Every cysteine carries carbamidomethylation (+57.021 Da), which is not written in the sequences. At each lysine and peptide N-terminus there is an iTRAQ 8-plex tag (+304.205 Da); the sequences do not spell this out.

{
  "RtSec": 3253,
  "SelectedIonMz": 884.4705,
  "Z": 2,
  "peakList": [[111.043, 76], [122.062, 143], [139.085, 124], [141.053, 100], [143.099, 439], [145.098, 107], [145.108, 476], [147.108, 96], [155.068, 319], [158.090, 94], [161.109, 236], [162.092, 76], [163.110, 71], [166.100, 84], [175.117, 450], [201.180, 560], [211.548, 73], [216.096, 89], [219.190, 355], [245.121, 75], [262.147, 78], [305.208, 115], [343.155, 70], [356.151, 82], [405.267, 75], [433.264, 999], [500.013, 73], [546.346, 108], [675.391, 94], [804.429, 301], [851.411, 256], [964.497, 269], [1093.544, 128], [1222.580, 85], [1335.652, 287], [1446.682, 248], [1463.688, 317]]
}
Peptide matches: {"QLEELSSSLSQSR": "99%"}
Calculated monoisotopic mass: 1766.9317 Da | Backbone bonds with an ion: 7 of 12 | Organism: Drosophila melanogaster
Fragment ions:
175.117  y1
262.147  y2
851.411  y8
964.497  y9
1093.544  y10
1222.580  y11
1335.652  y12
433.264  b1
546.346  b2
675.391  b3
804.429  b4
158.090  y1-NH3
245.121  y2-NH3
405.267  a1
216.096  internal SQ
305.208  tag ion

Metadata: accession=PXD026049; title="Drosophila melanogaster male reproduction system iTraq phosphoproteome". Sample source (organism): Drosophila melanogaster. Sample conditions: material: male reproductive system (testis, accessory gland, ejaculatory duct, ejaculatory bulb); extract: TiO2 phosphopeptide enrichment; mixed conditions: Wolbachia wMel-infected and uninfected males, 3 replicates each. Enzyme used for proteolysis: trypsin. The instrument was Q Exactive HF, and the fragmentation method was HCD.